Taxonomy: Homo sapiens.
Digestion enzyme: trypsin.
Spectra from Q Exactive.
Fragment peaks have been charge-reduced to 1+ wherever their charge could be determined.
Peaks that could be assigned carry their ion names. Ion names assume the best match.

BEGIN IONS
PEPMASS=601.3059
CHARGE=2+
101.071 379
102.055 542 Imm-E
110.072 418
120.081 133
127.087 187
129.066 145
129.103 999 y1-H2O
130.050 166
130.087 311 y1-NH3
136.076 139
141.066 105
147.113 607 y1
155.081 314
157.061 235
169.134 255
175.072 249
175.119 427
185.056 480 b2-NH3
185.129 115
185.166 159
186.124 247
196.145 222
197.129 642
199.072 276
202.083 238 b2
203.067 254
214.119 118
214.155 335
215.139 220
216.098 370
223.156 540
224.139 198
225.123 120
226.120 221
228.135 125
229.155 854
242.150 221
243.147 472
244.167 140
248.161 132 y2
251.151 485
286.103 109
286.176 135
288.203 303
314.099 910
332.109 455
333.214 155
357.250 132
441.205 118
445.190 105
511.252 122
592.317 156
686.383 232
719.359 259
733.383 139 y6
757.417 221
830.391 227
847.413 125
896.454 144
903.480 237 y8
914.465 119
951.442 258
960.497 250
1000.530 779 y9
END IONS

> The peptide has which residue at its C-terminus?
K, that is, lysine.

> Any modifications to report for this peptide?
The answer is no.

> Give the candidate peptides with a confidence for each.
SNPGLNEEITK, 0.99

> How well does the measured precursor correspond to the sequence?
Theoretical m/z 601.3066; mass error -1.2 ppm.

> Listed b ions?
b2.